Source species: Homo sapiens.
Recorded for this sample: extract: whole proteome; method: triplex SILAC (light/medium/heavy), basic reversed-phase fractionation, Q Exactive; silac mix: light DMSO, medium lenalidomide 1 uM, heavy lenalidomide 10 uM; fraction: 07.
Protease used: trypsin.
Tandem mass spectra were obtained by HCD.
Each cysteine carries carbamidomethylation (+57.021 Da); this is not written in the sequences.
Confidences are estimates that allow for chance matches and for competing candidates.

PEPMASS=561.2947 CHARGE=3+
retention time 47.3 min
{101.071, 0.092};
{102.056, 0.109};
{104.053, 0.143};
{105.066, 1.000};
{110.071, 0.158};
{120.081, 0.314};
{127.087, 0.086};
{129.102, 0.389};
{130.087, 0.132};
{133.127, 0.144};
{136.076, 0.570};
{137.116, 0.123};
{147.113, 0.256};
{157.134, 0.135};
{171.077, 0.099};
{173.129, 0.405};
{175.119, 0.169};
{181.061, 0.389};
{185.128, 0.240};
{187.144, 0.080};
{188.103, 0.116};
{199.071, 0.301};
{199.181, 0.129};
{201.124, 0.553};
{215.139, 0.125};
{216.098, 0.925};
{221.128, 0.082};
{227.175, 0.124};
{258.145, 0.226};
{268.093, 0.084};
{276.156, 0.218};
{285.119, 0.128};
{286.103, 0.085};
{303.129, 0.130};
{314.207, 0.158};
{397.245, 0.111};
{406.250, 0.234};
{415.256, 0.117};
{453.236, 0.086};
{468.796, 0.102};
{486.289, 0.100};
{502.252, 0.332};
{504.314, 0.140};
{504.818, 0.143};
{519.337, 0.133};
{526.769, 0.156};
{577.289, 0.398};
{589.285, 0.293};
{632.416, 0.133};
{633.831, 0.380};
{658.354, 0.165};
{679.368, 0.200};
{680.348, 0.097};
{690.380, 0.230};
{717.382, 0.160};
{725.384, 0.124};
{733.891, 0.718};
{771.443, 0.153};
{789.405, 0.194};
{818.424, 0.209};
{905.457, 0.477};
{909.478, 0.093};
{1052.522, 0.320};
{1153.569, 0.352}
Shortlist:
1. SQSLLTFSTKSPEEK	99%
Mods: none | Chemical formula: C73H120N18O27 | Calculated mass: 1680.8570 Da | Mass error: +3.1 ppm | Organism: Homo sapiens | Neutral mass: 1680.862 Da | Residues whose order the peaks leave open: S1-Q2, P12-E13
Peaks accounted for: {"101.071": "imm(Q)", "102.056": "imm(E)", "120.081": "imm(F)", "129.102": "y1-18", "130.087": "y1-17", "147.113": "y1", "173.129": "internal SL-28", "187.144": "internal LT-28", "188.103": "a2", "199.071": "b2-17", "199.181": "internal LL-28", "201.124": "internal SL", "215.139": "internal LT", "216.098": "b2", "227.175": "internal LL", "258.145": "y2-18", "276.156": "y2", "285.119": "b3-18", "286.103": "b3-17", "303.129": "b3", "314.207": "internal SLL", "415.256": "internal SLLT", "453.236": "y8^2", "502.252": "y4", "526.769": "y9^2", "577.289": "y10^2", "589.285": "y5", "633.831": "y11^2", "690.380": "y12^2", "717.382": "y6", "725.384": "y13-17^2", "733.891": "y13^2", "789.405": "y14-17^2", "818.424": "y7", "905.457": "y8", "1052.522": "y9", "1153.569": "y10"}